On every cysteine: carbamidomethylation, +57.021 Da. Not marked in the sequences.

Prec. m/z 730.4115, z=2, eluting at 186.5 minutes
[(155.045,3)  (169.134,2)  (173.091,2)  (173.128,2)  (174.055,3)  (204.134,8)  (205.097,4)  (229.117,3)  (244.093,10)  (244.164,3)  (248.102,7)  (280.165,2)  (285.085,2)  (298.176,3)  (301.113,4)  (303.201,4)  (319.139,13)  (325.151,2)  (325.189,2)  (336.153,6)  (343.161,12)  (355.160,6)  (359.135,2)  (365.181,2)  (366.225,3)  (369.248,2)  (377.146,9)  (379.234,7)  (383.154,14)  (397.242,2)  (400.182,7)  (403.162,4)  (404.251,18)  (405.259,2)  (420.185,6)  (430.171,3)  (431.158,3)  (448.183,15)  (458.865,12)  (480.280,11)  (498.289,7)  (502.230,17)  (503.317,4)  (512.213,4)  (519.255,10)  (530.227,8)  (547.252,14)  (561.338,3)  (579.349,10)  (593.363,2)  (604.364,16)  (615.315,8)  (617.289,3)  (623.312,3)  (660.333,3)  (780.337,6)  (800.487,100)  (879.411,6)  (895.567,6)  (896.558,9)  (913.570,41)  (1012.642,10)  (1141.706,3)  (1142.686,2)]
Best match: FGNEVIPVTVTVKG (prob. 0.99)
Calculated monoisotopic mass: 1458.8082 Da
Cleavages seen: 10 of 13
Taxon: Homo sapiens
Marked peaks: y2 (204.13), b2 (205.10), int EV (229.12), int NE (244.09), int PVT-H2O (280.17), int PVT (298.18), int GNE (301.11), y3 (303.20), b3 (319.14), int NEV-H2O (325.15), int NEV (343.16), int PVTV (397.24), int GNEV (400.18), y4 (404.25), a4 (420.19), b4-H2O (430.17), b4-NH3 (431.16), b4 (448.18), int PVTVT (498.29), y5 (503.32), a5 (519.26), b5-NH3 (530.23), b5 (547.25), y6 (604.36), b6 (660.33), y8 (800.49), y9-H2O (895.57), y9 (913.57), y10 (1012.64)

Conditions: Origin (species): Homo sapiens. SILAC arginine labelling, urea lysis, 1:1 mixing, Lys-C and trypsin digestion, HILIC peptide fractionation, nano reversed-phase C18 50 cm column LC-MS/MS on a Q Exactive, Top10 data-dependent acquisition. The sample: strain: U2OS; material: whole cell lysate; method: SILAC (light vs heavy arginine), Q Exactive Top10 DDA. Spectra were acquired by HCD fragmentation.